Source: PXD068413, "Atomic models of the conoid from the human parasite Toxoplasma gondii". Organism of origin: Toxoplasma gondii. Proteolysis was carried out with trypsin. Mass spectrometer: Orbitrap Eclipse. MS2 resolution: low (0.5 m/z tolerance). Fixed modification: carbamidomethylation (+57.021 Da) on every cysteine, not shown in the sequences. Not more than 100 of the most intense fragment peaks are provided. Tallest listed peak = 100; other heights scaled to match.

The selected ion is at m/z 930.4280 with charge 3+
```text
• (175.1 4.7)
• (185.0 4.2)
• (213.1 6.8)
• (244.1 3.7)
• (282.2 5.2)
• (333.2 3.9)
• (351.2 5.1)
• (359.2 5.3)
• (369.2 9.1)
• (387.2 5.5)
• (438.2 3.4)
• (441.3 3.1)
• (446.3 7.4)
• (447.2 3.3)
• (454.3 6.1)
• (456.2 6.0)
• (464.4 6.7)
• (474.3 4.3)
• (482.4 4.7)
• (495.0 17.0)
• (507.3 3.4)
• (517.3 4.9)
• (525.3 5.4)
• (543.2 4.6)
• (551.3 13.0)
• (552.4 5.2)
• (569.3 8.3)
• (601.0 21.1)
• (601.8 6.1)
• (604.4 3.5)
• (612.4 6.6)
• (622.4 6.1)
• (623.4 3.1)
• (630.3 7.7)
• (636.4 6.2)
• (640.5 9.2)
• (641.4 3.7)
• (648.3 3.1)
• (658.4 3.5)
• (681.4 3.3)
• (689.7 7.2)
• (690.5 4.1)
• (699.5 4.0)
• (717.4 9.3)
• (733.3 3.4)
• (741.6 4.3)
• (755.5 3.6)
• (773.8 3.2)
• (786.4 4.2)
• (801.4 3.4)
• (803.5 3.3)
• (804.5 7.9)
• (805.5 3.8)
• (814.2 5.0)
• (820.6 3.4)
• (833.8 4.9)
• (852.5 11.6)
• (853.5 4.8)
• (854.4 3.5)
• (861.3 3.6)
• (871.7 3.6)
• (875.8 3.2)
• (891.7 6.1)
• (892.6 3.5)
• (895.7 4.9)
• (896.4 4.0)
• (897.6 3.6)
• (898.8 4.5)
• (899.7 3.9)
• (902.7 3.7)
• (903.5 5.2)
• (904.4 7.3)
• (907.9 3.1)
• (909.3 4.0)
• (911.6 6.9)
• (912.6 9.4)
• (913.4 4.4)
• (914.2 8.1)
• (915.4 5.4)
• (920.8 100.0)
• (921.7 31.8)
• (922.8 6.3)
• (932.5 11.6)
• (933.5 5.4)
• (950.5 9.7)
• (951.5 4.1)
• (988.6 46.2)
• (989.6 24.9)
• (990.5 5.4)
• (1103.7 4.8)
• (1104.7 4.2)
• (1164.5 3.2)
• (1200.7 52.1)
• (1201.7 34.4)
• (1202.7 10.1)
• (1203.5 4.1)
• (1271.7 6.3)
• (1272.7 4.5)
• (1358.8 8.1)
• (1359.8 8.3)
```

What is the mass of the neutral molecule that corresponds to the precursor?
Take the m/z, subtract 1.00728, multiply what remains by 3, and you get 2788.262 Da.

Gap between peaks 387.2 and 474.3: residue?
The observed gap, 87.1, agrees with the residue mass of serine (S), 87.0.

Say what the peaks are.
175.1: y1 +R; 517.3: y5; 717.4: y7 +SL; 804.5: y8 +S; 988.6: y10 +PS; 495.0: y10^2+; 1103.7: y11 +D; 1200.7: y12 +P; 601.0: y12^2+; 1271.7: y13 +A; 1358.8: y14 +S; 920.8: y19^2+; 387.2: b3 +EEQ; 474.3: b4 +S; 648.3: b6 +SS; 950.5: b9 +SSQ; 612.4: y6-H2O; 699.5: y7-H2O; 369.2: b3-H2O; 456.2: b4-H2O; 932.5: b9-H2O; 805.5: y8 13C; 951.5: b9 13C; 989.6: y10 13C; 1104.7: y11 13C; 1201.7: y12 13C; 1272.7: y13 13C; 1359.8: y14 13C

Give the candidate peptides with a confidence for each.
EEQSSSSSQPPSSLSAPDPSSSLASPSR
Estimated probability: 99%